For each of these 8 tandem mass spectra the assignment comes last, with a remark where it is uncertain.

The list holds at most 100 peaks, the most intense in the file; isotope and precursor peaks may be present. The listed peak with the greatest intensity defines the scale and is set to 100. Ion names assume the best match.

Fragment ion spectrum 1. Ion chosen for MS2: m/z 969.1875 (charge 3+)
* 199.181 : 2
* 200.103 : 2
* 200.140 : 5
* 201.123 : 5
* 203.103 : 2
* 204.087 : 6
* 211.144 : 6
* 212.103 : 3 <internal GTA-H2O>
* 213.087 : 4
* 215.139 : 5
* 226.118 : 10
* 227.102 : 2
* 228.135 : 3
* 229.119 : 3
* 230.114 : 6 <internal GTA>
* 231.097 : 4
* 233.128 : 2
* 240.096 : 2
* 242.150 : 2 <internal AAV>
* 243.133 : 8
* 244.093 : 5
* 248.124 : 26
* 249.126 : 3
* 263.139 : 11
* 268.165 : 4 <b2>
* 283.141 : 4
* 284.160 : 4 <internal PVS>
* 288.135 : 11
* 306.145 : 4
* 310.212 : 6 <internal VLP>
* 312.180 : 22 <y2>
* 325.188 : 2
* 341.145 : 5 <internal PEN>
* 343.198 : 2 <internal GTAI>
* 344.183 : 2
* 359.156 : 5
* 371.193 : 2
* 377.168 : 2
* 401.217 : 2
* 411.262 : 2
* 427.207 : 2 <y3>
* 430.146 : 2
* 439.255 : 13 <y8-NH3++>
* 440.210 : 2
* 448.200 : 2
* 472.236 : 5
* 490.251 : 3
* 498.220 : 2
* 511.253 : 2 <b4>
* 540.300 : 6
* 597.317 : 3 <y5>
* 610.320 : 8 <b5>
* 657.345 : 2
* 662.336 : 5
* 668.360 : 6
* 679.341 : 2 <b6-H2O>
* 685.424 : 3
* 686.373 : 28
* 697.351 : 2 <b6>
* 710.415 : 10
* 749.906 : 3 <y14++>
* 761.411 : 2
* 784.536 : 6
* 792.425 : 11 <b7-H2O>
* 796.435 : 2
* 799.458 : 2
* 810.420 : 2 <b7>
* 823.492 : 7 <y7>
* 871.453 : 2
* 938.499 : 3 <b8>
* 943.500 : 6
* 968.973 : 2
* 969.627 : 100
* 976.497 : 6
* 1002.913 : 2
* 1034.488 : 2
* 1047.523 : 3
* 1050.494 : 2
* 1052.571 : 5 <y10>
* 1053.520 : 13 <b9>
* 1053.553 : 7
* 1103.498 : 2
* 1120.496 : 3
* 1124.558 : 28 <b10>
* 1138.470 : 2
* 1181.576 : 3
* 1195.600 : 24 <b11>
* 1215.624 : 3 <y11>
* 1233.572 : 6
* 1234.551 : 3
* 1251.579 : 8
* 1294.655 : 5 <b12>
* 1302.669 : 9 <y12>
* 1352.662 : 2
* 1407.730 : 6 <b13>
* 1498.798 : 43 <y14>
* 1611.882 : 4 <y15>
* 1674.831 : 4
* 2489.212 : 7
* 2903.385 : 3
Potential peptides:
  (+57.02)-IPENVSLQDAAVLPVSYGTAILAVDHR (0.70)

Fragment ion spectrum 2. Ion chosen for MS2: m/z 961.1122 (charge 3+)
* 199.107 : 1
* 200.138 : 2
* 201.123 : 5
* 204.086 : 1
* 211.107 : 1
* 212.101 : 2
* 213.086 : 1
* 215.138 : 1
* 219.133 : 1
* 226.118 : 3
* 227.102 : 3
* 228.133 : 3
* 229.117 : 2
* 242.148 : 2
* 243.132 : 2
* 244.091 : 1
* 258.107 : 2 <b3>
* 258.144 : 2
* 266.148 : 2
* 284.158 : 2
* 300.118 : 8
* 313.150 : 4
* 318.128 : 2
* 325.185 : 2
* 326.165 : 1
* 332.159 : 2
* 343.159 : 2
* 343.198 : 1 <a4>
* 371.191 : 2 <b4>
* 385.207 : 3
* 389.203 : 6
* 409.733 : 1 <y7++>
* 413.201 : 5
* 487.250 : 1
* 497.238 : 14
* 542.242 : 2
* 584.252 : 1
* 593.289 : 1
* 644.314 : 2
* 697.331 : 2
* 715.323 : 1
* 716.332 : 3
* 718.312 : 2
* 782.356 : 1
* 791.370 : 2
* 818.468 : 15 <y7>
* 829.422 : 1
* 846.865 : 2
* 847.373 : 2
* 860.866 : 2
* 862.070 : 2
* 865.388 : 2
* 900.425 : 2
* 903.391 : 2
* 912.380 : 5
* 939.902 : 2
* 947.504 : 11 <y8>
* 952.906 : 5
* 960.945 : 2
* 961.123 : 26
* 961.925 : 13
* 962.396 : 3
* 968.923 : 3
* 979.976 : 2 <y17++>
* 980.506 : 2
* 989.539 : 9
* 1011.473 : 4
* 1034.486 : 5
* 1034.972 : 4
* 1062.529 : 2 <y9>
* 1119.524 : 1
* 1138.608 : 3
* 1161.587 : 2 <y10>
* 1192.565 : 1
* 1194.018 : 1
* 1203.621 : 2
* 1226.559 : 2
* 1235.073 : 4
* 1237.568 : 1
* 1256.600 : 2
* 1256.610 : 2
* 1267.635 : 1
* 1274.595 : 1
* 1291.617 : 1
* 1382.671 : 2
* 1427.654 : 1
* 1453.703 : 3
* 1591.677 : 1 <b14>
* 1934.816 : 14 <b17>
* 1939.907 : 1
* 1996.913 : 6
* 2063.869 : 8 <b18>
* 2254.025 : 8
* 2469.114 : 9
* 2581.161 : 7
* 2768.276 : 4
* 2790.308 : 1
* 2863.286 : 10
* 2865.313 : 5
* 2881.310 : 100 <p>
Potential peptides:
  AADIS(+79.97)QWAGPLC(+57.02)LQEVDEPPQHALR (0.65)

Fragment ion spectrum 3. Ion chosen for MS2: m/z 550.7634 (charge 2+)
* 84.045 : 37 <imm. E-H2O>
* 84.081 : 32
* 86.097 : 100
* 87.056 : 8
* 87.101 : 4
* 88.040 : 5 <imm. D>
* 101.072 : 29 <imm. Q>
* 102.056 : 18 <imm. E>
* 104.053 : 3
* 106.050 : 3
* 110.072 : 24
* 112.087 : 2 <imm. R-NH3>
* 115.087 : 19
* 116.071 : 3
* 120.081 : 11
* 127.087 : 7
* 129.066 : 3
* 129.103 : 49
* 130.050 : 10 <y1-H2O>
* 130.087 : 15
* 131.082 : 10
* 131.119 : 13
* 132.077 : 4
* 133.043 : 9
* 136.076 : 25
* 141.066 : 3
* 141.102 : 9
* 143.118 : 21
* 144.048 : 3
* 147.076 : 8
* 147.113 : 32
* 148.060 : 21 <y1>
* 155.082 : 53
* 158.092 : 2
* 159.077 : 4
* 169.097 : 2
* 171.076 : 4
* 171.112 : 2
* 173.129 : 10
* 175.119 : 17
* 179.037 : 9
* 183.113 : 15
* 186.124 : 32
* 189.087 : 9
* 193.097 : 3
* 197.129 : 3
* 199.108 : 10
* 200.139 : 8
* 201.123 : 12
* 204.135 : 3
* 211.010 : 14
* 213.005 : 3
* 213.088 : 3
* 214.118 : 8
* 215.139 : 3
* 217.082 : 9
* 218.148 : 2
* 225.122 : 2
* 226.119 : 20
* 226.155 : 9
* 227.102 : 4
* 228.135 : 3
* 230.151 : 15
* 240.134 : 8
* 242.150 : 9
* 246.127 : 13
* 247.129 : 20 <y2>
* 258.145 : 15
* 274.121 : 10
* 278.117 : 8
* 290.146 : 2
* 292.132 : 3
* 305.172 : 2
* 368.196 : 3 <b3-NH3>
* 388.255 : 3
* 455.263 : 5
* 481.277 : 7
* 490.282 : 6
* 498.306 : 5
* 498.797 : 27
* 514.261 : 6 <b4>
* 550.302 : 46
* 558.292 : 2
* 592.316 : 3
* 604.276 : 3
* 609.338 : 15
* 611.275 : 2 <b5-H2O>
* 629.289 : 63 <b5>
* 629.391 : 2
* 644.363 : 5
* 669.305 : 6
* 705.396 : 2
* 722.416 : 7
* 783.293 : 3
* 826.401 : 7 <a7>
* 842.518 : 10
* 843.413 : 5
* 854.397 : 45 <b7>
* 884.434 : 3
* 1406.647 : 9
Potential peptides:
  REVEDPQVE (0.55)

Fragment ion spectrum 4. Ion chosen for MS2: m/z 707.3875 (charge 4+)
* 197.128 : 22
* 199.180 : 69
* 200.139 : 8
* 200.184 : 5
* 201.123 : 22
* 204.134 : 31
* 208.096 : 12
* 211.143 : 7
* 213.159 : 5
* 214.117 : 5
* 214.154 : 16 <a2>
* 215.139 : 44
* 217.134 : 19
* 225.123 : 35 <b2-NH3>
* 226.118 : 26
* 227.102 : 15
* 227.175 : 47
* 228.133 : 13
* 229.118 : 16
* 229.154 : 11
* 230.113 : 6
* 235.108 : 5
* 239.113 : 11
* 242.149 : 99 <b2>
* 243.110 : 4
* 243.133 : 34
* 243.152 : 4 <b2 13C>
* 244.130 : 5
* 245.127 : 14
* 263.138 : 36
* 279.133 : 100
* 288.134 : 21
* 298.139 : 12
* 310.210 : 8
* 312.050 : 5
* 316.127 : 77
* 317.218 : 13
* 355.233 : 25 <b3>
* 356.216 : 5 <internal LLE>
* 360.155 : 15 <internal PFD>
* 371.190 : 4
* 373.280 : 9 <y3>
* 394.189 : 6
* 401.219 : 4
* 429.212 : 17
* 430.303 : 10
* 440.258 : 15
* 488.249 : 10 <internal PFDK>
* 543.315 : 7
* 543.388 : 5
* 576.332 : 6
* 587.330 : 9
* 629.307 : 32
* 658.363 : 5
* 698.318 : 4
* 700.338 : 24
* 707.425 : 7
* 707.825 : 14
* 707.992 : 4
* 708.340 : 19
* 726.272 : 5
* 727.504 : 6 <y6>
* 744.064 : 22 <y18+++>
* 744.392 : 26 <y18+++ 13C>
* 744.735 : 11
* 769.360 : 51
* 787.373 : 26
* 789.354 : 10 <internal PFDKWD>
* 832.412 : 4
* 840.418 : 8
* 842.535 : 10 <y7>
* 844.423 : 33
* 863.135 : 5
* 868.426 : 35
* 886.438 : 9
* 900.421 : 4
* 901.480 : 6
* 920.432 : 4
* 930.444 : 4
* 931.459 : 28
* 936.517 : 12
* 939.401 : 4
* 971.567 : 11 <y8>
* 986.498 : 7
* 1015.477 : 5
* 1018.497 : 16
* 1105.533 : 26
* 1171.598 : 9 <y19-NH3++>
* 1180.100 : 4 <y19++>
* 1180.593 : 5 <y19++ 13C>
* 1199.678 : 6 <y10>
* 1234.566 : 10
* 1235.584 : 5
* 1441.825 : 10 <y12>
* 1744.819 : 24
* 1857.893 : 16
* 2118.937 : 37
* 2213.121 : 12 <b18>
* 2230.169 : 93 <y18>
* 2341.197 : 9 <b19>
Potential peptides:
  LQLLEPFDKWDGK(+57.02)DLEDLQILIK (0.50)
  LQLLEPFDKWD(+57.02)GKDLEDLQILIK (0.05)
  LQLLEPFD(+57.02)KWDGKDLEDLQILIK (0.05)
  LQLLEPFDKWDGKD(+57.02)LEDLQILIK (0.05)
The doubt is over which residue is modified.

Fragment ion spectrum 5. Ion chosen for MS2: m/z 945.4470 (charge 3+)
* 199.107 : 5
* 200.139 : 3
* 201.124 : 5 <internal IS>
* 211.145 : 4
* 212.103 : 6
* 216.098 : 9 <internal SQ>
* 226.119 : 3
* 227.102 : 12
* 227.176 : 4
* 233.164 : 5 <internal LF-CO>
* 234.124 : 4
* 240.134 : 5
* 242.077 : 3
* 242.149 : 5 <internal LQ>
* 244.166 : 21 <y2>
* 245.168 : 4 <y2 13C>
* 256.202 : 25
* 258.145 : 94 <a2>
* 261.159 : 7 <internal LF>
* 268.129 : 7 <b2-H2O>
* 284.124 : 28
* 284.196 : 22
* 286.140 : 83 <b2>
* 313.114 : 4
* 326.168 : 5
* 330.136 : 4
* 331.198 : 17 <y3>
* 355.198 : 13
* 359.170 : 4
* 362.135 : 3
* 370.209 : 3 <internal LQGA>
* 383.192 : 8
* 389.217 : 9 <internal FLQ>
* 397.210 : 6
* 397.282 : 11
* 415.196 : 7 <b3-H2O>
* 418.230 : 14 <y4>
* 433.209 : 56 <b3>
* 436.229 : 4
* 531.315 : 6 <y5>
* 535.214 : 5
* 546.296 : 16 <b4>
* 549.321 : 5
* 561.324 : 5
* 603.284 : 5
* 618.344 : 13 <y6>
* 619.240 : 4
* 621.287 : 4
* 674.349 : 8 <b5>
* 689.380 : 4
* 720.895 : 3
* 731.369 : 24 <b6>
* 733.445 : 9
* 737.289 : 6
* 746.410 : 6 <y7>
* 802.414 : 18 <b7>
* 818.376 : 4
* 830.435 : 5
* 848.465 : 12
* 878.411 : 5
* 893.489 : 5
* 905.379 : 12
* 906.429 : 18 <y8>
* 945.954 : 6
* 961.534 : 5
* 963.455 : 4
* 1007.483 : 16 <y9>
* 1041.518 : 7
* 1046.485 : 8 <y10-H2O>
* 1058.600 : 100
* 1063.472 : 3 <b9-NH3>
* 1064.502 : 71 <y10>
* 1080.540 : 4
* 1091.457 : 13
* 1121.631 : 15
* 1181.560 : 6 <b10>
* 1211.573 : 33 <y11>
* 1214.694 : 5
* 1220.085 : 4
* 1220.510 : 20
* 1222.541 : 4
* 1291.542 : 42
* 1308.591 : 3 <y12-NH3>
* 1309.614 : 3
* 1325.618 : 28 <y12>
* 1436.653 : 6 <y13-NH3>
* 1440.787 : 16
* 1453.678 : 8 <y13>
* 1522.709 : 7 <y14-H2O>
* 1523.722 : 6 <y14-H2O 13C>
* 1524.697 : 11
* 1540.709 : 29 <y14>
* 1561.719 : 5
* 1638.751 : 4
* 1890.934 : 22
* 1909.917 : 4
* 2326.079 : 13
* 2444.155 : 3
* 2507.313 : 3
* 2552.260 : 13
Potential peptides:
  (+57.02)-DLFLQGAYDTISQNFGTC(+57.02)QSLSSPK (0.70)
  D(+57.02)LFLQGAYDTISQNFGTC(+57.02)QSLSSPK (0.05)
The doubt is over which residue is modified.

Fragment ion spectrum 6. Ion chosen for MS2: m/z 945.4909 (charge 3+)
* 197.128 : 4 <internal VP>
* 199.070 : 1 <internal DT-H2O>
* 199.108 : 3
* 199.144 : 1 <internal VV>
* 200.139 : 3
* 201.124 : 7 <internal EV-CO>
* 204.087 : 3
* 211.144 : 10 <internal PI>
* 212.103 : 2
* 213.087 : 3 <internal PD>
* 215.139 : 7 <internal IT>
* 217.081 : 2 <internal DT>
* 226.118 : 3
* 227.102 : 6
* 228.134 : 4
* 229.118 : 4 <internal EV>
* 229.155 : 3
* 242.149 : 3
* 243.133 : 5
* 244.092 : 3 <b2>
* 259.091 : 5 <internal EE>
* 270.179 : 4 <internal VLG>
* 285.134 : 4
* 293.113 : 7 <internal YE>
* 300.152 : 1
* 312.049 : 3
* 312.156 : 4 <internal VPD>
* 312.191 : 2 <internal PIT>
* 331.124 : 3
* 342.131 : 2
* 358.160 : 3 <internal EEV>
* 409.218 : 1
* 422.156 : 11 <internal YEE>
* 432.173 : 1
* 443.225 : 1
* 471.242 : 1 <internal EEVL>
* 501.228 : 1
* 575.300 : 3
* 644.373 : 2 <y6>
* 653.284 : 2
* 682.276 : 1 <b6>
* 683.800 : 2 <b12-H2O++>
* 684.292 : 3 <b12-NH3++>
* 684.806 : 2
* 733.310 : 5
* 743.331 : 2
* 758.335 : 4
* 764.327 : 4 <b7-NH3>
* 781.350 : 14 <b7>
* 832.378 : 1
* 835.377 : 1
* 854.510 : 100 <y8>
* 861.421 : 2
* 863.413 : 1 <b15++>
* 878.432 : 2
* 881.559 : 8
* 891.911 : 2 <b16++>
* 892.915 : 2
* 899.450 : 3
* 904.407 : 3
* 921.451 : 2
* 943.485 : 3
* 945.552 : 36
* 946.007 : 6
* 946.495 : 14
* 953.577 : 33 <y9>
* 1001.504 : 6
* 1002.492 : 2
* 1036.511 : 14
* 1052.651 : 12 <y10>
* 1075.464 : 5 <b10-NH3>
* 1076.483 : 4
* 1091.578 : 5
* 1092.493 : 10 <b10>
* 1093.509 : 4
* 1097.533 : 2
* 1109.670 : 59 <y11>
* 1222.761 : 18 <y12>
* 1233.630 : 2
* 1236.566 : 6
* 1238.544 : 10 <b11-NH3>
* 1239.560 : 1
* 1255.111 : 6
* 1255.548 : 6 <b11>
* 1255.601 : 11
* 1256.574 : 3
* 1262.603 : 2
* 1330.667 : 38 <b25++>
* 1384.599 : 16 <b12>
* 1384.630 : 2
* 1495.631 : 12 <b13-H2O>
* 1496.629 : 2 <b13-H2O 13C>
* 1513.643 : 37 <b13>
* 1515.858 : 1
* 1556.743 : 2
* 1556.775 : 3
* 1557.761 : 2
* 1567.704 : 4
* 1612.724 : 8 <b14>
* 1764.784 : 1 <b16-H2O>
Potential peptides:
  QDTEAHVPDVYEEVLGVVPITTLGPR (0.99)
Theoretical neutral mass: 2833.4498 Da; Intensity explained: 67%; Specificity: one end was not made by the enzyme; Order taken from the database: Q1-D2, T3-H6, P8-V10, P19-I20, T21-P25

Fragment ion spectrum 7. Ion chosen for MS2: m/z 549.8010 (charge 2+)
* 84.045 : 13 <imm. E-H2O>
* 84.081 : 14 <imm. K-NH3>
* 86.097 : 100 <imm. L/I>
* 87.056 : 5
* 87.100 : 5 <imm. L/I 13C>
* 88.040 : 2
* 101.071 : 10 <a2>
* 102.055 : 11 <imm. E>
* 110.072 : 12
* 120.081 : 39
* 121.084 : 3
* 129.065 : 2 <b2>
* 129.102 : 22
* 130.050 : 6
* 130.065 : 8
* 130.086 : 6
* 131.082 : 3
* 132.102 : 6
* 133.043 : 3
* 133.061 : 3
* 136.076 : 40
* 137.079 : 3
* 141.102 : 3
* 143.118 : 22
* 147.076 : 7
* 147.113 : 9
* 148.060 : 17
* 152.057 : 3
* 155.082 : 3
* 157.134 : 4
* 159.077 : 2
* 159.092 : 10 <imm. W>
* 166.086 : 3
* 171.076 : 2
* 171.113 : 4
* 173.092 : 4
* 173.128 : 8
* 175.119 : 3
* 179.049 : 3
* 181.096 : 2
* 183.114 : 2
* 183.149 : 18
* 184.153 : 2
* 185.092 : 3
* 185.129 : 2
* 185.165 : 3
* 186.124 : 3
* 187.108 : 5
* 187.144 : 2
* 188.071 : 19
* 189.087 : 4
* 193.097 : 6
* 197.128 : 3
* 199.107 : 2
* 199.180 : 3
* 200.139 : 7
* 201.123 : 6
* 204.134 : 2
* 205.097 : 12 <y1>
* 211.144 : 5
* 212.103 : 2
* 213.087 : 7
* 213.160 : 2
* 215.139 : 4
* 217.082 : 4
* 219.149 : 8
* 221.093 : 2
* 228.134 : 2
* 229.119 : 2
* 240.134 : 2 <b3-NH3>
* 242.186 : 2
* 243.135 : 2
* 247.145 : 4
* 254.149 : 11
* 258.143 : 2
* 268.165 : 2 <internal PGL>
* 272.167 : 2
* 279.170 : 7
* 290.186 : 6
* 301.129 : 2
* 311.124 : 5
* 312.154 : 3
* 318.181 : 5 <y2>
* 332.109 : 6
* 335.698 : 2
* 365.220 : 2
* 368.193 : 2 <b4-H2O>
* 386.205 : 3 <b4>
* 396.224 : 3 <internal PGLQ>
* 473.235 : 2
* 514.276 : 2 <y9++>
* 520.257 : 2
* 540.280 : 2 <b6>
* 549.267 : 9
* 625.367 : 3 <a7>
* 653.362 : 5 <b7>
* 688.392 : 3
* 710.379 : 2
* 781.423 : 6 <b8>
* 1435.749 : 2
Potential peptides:
  AGKEPGLQIW (0.85)
Theoretical neutral mass: 1097.5869 Da; Intensity explained: 31%; Specificity: one end was not made by the enzyme; Order taken from the database: K3-E4, P5-G6

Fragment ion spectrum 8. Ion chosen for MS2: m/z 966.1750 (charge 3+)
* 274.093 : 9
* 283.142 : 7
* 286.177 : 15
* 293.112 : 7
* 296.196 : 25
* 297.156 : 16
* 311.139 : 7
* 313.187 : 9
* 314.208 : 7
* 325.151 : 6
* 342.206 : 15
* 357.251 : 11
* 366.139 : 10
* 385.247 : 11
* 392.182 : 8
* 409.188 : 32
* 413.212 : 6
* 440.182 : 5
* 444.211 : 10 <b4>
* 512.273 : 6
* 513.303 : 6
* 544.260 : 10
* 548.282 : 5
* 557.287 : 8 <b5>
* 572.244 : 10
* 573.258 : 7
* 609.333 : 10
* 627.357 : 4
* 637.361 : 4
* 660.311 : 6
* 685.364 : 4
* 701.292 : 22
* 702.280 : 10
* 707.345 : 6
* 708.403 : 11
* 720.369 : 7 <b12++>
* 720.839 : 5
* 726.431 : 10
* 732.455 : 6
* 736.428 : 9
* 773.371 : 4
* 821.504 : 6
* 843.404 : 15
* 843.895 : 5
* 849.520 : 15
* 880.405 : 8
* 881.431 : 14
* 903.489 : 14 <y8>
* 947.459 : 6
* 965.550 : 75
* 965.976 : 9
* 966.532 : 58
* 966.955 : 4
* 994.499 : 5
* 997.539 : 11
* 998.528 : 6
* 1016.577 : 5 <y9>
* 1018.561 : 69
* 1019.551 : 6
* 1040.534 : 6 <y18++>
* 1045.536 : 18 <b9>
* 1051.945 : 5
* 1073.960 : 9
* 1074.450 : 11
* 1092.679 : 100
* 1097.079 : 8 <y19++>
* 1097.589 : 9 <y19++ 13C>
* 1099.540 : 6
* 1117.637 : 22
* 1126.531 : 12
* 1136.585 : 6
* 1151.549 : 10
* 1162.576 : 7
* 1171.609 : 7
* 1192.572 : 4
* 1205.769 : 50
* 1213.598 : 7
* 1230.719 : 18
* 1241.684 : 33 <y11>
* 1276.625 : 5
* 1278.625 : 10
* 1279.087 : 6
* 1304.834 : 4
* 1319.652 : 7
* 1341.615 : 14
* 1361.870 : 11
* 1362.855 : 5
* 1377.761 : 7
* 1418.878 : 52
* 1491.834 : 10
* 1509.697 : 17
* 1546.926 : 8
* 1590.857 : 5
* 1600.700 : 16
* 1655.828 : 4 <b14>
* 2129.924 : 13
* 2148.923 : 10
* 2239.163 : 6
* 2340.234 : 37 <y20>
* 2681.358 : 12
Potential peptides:
  LTDNIFLEVLH(+57.02)STDPQLSEAQSILR (0.20)
  LTDNIFLEVLHSTD(+57.02)PQLSEAQSILR (0.10)
  LTDNIFLE(+57.02)VLHSTDPQLSEAQSILR (0.05)
The doubt is over which residue is modified.

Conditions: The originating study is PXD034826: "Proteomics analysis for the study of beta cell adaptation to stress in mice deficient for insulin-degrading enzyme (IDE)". Organism: Mus musculus. Proteolysis: trypsin. The instrument was timsTOF. Where isotope peaks gave a fragment's charge, it was converted to its singly charged m/z.